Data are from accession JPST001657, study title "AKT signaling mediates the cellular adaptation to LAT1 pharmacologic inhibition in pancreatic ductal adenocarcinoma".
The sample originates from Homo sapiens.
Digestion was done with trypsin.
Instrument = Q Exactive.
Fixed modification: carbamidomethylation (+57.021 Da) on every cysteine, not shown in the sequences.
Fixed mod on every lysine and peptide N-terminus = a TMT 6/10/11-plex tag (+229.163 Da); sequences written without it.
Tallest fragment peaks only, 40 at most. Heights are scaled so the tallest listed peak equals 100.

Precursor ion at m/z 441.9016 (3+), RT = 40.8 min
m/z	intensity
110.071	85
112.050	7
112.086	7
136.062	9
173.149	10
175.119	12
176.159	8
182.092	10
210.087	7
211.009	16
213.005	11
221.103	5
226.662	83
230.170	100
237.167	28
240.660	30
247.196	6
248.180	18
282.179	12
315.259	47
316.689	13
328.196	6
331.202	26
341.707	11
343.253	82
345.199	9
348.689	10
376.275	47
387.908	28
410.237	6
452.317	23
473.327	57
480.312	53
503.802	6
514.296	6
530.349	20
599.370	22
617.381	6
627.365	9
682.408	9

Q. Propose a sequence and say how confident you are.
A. IHM(+15.99)S(+79.97)GPK - 99%

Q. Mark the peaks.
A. 110.071 is H immonium | 230.170 is intact tag | 237.167 is y2++ | 240.660 is b2++ | 315.259 is a1+ | 343.253 is b1+ | 348.689 is b4-H3PO4++ | 376.275 is y1+ | 452.317 is a2+ | 473.327 is y2+ | 480.312 is b2+ | 530.349 is y3+ | 599.370 is y4-H3PO4+